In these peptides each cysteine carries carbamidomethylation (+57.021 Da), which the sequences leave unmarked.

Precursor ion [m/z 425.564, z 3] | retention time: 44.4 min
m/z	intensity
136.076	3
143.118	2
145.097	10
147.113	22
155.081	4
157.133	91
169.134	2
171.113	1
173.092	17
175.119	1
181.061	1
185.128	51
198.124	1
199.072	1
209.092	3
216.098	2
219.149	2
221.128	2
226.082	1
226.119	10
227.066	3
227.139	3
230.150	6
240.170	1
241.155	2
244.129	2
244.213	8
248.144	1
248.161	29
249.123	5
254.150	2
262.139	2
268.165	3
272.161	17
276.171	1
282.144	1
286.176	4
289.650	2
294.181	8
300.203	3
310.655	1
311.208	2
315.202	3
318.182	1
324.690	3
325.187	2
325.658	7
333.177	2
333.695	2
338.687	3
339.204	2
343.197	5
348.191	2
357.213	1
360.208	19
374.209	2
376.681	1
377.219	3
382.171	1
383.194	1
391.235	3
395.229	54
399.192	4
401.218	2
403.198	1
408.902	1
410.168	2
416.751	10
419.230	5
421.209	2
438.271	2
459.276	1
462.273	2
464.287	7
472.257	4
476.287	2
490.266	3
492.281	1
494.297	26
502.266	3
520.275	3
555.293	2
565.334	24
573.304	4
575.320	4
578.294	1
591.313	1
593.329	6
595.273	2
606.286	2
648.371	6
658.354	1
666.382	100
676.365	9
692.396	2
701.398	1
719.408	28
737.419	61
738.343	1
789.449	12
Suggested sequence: NENKPVEGLFK, 99%
PTMs: none
Calculated monoisotopic mass: 1273.6667 Da
Explained intensity: 15%
Bond coverage: 7 of 10
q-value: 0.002
Source protein: very-long-chain (3R)-3-hydroxyacyl-CoA dehydratase (EHI_110570, C4LUA6)
Residues: 205-215
Precursor neutral mass: 1273.670 Da
Residues whose order the peaks leave open: N1-N3, G8-L9
Ion assignments: 147.113 y1 +K | 294.181 y2 +F | 464.287 y4 +GL | 593.329 y5 +E | 692.396 y6 +V | 789.449 y7 +P | 395.229 y7^2 | 459.276 y8^2 +K | 276.171 y2-H2O | 575.320 y5-H2O | 226.082 b2-H2O | 227.066 b2-NH3 | 216.098 a2
Probable second peptide in the scan: LATAVFTK (2+, m/z 425.75): 185.128 b2 | 248.161 y2 | 286.176 b3 | 357.213 b4 | 494.297 y4 | 565.334 y5 | 666.382 y6 | 737.419 y7

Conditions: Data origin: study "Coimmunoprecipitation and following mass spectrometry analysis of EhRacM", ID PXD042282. In terms of species, the sample is from Entamoeba histolytica HM-1:IMSS. Conditions of this sample: strain: HM-1:IMSS; material: trophozoites; genotype: empty vector (pEhEx-HA mock); treatment: DSP crosslinking; medium: BIS medium; extract: anti-HA co-immunoprecipitation eluate. Protein cleavage by trypsin. Spectra from Orbitrap Fusion Lumos.